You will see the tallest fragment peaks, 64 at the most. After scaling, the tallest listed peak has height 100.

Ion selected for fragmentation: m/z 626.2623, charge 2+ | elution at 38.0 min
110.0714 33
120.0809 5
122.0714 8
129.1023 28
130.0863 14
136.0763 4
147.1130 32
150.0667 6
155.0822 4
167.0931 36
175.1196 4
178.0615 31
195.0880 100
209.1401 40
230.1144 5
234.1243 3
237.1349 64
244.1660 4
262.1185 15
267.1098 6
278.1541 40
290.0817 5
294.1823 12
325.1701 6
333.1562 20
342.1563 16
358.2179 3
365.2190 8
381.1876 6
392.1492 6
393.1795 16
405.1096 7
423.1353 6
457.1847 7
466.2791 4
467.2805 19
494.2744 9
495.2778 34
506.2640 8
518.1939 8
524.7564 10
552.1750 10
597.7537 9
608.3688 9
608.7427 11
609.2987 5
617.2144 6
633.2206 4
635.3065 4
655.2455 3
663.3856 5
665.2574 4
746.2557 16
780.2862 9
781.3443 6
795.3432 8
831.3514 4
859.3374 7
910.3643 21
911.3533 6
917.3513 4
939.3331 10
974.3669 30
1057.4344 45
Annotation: 147.1130 y1, 278.1541 y2, 393.1795 y3, 506.2640 y4, 635.3065 y5, 795.3432 y6, 910.3643 y7, 1057.4344 y8, 597.7537 y9^2, 195.0880 b2, 342.1563 b3, 457.1847 b4, 617.2144 b5, 746.2557 b6, 859.3374 b7, 974.3669 b8, 129.1023 y1-H2O, 130.0863 y1-NH3, 167.0931 a2, 831.3514 a7, 290.0817 int(C[+57.0215]E), 405.1096 int(DC[+57.0215]E), 423.1353 int(FDC[+57.0215]), 518.1939 int(DC[+57.0215]EI), 552.1750 int(FDC[+57.0215]E), 110.0714 imm(H), 120.0809 imm(F)
Sequence: GHFDC[+57.0215]EIDMK
Estimated probability: 99%
PTMs: carbamidomethylation on C5
Precursor mass error: +3.2 ppm
Explained intensity: 56%
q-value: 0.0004
From protein: adenosylhomocysteinase (ahcy, Q803T5)
Protein positions: 301-310
Protein's organism: Danio rerio
Precursor neutral mass: 1250.510 Da
Termini: one end was not made by the enzyme
Stretches of unproven order: none

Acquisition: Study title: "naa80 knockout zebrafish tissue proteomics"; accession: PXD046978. In terms of species, the sample is from Danio rerio. Conditions of this sample: material: gut; genotype: wild type. Protein cleavage by trypsin. Spectra were acquired by HCD fragmentation; the instrument was Orbitrap Exploris 480.